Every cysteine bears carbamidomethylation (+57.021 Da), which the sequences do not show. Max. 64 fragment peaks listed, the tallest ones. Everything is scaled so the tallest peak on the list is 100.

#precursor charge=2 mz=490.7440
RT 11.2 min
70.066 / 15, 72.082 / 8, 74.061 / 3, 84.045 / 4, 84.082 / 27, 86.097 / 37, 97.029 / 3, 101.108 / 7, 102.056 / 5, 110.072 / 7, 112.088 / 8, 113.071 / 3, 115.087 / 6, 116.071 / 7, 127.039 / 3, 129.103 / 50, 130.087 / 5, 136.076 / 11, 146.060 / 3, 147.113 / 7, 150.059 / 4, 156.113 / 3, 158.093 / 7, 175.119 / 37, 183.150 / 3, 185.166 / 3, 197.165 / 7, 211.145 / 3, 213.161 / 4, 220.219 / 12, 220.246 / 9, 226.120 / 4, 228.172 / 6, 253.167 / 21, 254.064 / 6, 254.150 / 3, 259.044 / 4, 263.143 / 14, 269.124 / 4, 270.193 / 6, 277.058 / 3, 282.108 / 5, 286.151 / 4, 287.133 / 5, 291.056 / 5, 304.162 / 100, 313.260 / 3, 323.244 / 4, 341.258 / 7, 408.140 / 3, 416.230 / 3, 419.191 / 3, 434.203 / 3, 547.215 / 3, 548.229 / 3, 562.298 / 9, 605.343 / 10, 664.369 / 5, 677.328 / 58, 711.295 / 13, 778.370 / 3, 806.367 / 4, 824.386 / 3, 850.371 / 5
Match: IRYEDER (99%)
PTMs: none
Elemental formula: C41H65N13O15
Monoisotopic mass: 979.4723 Da
Precursor error: +1.2 ppm
Share of listed intensity explained: 55%
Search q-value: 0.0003
Order not fixed by the main ion series: none
Peaks accounted for: {"84.05": "E-H2O immonium", "86.10": "L/I immonium", "102.06": "E immonium", "112.09": "R-NH3 immonium", "136.08": "Y immonium", "158.09": "y1-NH3", "175.12": "y1", "253.17": "b2-NH3", "270.19": "b2", "286.15": "y2-H2O", "287.13": "y2-NH3", "304.16": "y2", "408.14": "internal YED", "416.23": "b3-NH3", "419.19": "y3", "434.20": "y6 2+", "548.23": "y4", "562.30": "b4", "677.33": "b5", "711.30": "y5", "778.37": "a6", "806.37": "b6", "850.37": "y6-NH3"}

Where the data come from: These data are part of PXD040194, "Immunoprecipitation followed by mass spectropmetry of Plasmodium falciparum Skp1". The specimen is from Plasmodium falciparum 3D7. Protein cleavage by trypsin. Fragment spectra were generated by HCD and measured on Q Exactive HF.